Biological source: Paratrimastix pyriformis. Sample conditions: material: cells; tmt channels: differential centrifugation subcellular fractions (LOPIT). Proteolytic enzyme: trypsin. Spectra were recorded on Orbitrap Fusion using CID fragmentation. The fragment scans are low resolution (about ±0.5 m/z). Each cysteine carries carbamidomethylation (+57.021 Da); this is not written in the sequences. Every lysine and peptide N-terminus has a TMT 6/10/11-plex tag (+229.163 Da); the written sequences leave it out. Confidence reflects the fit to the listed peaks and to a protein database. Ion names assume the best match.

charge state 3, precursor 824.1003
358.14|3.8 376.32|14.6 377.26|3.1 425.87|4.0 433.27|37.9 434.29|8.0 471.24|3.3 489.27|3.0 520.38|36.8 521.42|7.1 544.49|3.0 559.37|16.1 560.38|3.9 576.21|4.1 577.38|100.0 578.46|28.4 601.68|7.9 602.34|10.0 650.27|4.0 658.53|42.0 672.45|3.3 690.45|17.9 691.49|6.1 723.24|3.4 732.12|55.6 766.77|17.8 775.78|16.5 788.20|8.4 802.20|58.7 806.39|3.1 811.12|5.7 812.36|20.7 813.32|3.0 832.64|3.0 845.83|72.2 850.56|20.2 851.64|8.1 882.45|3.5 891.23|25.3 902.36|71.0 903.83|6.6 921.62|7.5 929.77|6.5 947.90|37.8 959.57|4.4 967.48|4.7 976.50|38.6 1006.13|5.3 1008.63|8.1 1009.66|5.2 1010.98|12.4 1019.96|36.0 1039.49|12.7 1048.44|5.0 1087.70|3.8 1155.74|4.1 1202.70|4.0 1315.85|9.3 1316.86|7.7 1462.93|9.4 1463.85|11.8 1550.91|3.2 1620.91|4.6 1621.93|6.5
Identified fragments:
376.32 → y1 +K
433.27 → y2 +G
520.38 → y3 +S
577.38 → y4 +G
690.45 → y5 +I
850.56 → y6 +C
425.87 → y6 2+
921.62 → y7 +A
1008.63 → y8 +S
1155.74 → y9 +F
959.57 → b6
1087.70 → b7 +Q
1202.70 → b8 +D
1315.85 → b9 +L
658.53 → b9 2+
1462.93 → b10 +F
732.12 → b10 2+
775.78 → b11 2+ +S
1620.91 → b12 +A
811.12 → b12 2+
891.23 → b13 2+ +C
947.90 → b14 2+ +I
1019.96 → b16 2+ +GS
559.37 → y4-H2O
672.45 → y5-H2O
832.64 → y6-H2O
602.34 → b3-NH3
766.77 → b11-H2O 2+
802.20 → b12-H2O 2+
1010.98 → b16-H2O 2+ or b16-NH3 2+
1039.49 → b17-H2O 2+ or b17-NH3 2+
377.26 → y1 iso1
434.29 → y2 iso1
521.42 → y3 iso1
691.49 → y5 iso1
851.64 → y6 iso1
1009.66 → y8 iso1
1316.86 → b9 iso1
Candidates, best first:
#1 TQCLINQDLFSACIGSGK	0.99
Modified residues: only the fixed ones
Elemental formula: C100[13C]8H178N26[15N]2O33S2
Theoretical neutral mass: 2469.2762 Da
Precursor mass error: +1.2 ppm
Bond coverage: 12 of 17
Taxon: Paratrimastix pyriformis
Precursor neutral mass: 2469.279 Da
Order taken from the database: T1-N6